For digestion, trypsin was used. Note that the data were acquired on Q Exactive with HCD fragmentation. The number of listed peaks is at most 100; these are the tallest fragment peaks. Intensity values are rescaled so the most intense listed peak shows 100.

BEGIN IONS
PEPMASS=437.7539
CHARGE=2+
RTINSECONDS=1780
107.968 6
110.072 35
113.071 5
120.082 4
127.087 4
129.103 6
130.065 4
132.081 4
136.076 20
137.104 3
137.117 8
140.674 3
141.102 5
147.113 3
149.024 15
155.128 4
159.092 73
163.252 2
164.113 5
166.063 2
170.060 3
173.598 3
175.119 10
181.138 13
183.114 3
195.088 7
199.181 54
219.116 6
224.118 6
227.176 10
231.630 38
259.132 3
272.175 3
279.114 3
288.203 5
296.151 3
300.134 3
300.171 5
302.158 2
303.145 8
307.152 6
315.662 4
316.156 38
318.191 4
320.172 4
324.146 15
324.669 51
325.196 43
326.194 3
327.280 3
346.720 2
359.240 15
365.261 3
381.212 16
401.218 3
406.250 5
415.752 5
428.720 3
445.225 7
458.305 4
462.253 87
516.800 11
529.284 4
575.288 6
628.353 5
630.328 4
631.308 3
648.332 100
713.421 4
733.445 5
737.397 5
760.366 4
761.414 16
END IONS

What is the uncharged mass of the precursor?
Computed: 873.493 Da. Method: (m/z − 1.00728) × 2.

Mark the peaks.
181.138: y1+ +R[Label:13C(6)]
325.196: y3+ +GS
462.253: y4+ +H
231.630: y4++
648.332: y5+ +W
324.669: y5++
761.414: y6+ +L
381.212: y6++
227.176: b2+ +LL
164.113: y1-NH3+
445.225: y4-NH3+
631.308: y5-NH3+
315.662: y5-H2O++
316.156: y5-NH3++
199.181: a2+
195.088: int. HG
272.175: int. LW-CO
296.151: int. WH-CO
300.171: int. LW
324.146: int. WH
110.072: imm H
159.092: imm W

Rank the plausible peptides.
LLWHGSR[Label:13C(6)]
Estimated probability: 99%
Also possible: none

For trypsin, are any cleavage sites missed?
Count: 0.

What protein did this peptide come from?
Poly [ADP-ribose] polymerase 2 (PARP2, Q9UGN5), residues 425 to 431 (not unique: other genes encoding it, 1).

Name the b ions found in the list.
b2.

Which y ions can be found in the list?
y1, y3, y4, y5 and y6.